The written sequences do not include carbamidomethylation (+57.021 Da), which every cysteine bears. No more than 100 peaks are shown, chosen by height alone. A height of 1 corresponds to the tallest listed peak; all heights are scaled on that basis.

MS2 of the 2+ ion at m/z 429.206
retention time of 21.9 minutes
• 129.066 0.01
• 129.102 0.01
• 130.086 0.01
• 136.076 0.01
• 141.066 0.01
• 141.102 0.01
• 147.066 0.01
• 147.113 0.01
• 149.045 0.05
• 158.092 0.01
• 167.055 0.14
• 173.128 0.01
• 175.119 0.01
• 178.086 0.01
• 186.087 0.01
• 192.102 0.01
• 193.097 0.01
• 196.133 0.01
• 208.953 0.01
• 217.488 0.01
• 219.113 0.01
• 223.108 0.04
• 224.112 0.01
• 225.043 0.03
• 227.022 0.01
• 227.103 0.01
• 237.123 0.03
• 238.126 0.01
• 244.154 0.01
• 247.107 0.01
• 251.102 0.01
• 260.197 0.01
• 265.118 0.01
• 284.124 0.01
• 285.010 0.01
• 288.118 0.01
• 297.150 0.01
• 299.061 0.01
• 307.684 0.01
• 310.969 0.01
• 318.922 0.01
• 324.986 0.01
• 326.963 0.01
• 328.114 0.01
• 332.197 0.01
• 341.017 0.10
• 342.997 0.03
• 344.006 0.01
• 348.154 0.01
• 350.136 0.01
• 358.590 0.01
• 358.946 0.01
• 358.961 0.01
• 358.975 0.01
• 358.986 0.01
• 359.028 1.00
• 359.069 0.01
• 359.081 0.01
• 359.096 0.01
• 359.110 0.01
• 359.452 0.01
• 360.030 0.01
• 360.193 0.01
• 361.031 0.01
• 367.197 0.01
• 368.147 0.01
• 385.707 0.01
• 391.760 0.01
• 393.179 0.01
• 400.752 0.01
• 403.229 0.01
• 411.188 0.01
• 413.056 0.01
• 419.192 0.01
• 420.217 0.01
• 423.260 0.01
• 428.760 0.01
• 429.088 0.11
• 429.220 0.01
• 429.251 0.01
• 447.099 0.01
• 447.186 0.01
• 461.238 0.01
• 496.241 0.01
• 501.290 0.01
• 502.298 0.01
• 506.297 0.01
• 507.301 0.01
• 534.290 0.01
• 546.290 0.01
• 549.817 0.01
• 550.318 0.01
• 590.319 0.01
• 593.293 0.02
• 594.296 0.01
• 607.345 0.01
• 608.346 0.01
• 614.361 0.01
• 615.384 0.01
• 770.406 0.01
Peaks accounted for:
129.102,y1-H2O
130.086,y1-NH3
136.076,imm Y
147.113,y1
237.123,a2
238.126,a2 iso1
247.107,b2-H2O
265.118,b2
297.150,y5 2+
367.197,y3
496.241,y4
593.293,y5
594.296,y5 iso1
Proposed peptide: TYPEGYK
Confidence in the match: toss-up
Other possibilities: none in contention
Neutral mass: 856.397 Da

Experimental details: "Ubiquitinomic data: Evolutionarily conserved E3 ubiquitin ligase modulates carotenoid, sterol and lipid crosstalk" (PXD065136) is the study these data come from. Sampled organism(s): Phaffia rhodozyma. Conditions of this sample: strain: CBS 6938; genotype: wild type; material: cells; time: 12 h culture; extract: K-ε-GG ubiquitin remnant peptide enrichment. The peptides come from proteins digested with trypsin. Fragmentation by HCD; spectra measured on Q Exactive HF-X.